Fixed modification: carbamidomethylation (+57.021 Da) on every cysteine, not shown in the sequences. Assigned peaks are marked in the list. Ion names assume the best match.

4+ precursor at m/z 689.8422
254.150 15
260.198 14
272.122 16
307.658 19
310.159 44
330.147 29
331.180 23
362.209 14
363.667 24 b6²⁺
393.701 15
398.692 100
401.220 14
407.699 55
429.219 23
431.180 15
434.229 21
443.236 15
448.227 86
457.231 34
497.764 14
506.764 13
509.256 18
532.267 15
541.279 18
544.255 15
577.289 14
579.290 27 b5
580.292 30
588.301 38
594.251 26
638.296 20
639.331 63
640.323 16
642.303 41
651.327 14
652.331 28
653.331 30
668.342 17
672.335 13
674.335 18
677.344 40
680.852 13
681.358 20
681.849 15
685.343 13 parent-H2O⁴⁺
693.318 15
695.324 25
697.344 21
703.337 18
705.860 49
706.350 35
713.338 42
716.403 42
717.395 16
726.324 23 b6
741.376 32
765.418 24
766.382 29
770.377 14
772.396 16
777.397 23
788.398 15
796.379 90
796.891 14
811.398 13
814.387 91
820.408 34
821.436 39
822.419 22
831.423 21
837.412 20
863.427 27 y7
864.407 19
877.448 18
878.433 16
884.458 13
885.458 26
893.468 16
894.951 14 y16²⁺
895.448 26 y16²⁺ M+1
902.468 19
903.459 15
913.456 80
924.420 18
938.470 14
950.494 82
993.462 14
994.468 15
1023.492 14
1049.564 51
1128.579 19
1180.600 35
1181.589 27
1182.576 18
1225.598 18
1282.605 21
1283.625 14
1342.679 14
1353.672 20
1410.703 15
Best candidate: HDVQVM[Oxidation]IEGPGHVPMHLIQENMTK, probability 60%; alternatively none of these, probability 40%

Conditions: Sample from Myxococcus xanthus. Sample details: material: cells; treatment: biotin 100 µM and cephalexin 35 µg/ml; time: 4 h; medium: 1% CTT liquid medium; extract: streptavidin enrichment of biotinylated proteins, on-bead tryptic digest. Proteins were proteolysed with trypsin. The instrument in this experiment was Orbitrap Exploris 480; ions were fragmented by HCD.